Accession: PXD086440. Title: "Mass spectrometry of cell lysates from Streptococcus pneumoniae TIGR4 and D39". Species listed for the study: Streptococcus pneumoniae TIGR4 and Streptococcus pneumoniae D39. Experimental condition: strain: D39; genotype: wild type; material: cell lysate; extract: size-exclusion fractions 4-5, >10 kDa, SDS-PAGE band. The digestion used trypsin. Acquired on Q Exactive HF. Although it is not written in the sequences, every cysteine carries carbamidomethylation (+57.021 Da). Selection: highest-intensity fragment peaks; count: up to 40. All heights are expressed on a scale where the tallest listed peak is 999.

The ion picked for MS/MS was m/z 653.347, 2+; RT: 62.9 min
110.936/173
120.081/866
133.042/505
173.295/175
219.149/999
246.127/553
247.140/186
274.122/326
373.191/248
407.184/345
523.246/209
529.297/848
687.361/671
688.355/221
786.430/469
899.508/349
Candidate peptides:
1. FVCLVSAPEGVK (prob. 0.90)
Mods: only the fixed ones; Monoisotopic mass: 1304.6799 Da; Matched intensity: 72%; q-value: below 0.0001; Taxon: Streptococcus pneumoniae; Order taken from the database: F1-V2, S6-A7, P8-K12
Assignments:
Imm-F	120.081
Imm-C(cam)	133.042
a2	219.149
b2	247.140
y5	529.297
y7	687.361
b6-H2O	688.355
y8	786.430
y9	899.508